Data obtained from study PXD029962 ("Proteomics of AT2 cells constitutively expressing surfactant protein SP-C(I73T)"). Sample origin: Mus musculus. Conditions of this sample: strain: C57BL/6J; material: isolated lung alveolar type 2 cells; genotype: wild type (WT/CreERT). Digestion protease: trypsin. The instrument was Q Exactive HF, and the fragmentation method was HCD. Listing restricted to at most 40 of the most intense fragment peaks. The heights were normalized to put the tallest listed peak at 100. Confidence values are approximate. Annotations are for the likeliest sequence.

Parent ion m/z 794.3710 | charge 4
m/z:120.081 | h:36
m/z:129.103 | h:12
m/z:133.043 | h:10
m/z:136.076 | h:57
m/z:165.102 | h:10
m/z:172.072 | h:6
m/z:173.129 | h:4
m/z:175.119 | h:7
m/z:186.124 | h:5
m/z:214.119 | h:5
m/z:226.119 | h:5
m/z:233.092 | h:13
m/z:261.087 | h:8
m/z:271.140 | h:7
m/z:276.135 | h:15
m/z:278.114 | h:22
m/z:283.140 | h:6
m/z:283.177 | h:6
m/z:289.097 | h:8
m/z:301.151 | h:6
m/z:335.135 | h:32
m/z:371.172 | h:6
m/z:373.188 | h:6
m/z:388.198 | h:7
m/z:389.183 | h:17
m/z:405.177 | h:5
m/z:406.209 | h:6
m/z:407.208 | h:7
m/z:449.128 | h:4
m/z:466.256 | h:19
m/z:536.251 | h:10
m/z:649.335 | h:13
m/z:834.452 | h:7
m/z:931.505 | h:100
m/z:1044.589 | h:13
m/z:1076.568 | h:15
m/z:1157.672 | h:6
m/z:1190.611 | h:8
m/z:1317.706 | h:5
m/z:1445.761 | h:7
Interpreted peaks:
* 931.505 = y7
* 136.076 = imm Y
* 120.081 = imm F
* 335.135 = b3
* 278.114 = b2
* 466.256 = y7²⁺
* 276.135 = internal FQ
* 649.335 = y5
* 1044.589 = y8
* 133.043 = imm C(cam)
* 536.251 = y4
* 289.097 = internal C[Carbamidomethyl]Q
* 261.087 = b2-NH3
* 407.208 = y3
* 834.452 = y6
* 271.140 = internal NGV
* 175.119 = y1
* 1445.761 = y12
* 172.072 = internal NG
* 301.151 = internal DKG
* 1157.672 = y9
* 283.177 = internal PK[Carbamidomethyl]
* 1317.706 = y10
* 405.177 = internal FQE
* 186.124 = internal KG
* 449.128 = internal C[Carbamidomethyl]C[Carbamidomethyl]Q
Best hit: YNGVFQEC[Carbamidomethyl]C[Carbamidomethyl]QAEDKGAC[Carbamidomethyl]LLPK[Carbamidomethyl]IETMR
ID confidence: uncertain, 40%
Measured neutral mass: 3173.455 Da